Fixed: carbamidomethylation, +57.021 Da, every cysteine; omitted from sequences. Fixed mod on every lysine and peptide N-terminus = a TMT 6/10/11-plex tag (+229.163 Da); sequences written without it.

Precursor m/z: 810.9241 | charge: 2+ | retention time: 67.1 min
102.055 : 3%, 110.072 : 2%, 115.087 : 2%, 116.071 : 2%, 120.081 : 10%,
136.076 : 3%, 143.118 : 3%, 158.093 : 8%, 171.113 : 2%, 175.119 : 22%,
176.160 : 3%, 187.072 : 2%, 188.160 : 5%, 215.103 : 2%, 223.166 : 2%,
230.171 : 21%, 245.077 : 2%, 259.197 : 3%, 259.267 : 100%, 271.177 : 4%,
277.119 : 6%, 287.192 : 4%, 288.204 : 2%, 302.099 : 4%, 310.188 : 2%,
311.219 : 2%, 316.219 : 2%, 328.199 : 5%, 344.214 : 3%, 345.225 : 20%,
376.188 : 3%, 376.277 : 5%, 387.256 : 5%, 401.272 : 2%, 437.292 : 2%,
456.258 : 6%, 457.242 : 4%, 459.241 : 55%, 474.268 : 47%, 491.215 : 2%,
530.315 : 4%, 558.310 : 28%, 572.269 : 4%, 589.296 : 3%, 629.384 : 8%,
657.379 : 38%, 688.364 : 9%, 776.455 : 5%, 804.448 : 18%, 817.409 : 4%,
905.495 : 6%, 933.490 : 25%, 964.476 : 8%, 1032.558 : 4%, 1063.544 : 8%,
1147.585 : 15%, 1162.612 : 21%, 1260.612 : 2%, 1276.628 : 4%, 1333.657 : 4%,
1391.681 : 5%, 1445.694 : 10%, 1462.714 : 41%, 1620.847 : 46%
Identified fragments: 102.055 imm(E), 120.081 imm(F), 143.118 internal-GL-28, 158.093 y1-17, 171.113 internal-GL, 175.119 y1, 187.072 internal-EG, 215.103 internal-DV, 230.171 cleaved tag, 245.077 internal-DE, 259.197 a1, 271.177 y2-17, 277.119 internal-FE, 287.192 b1, 288.204 y2, 302.099 internal-DEG, 316.219 a2, 328.199 y3-17, 344.214 b2, 345.225 y3, 376.188 internal-VFE, 456.258 y4-18, 457.242 y4-17, 459.241 b3, 474.268 y4, 491.215 internal-FEVD, 530.315 a4, 558.310 b4, 572.269 y5-17, 589.296 y5, 629.384 a5, 657.379 b5, 688.364 y6, 776.455 a6, 804.448 b6, 817.409 y7, 905.495 a7, 933.490 b7, 964.476 y8, 1032.558 b8, 1063.544 y9, 1147.585 b9, 1162.612 y10, 1260.612 y11-17, 1276.628 b10, 1333.657 b11, 1620.847 precursor
Candidates, best first:
1. GGDVVFEVDEGLR (confident)
Modified residues: only the fixed ones | Chemical formula: C68[13C]4H114N17[15N]O24 | Monoisotopic mass: 1619.8358 Da | Precursor mass error: -1.3 ppm | Intensity explained: 72% | Cleavages seen: 12 of 12 | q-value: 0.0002 | From protein: GTPase Obg (obg, P20964) | Organism: Bacillus subtilis | Observed mass: 1619.834 Da

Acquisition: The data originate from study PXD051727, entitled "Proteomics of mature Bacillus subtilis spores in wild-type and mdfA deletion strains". Sample species: Bacillus subtilis PY79. Recorded for this sample: strain: PY79; material: mature spores; extract: high pH reversed-phase peptide fraction; fraction: 1. Proteins were subjected to digestion with trypsin. MS instrument: Orbitrap Fusion.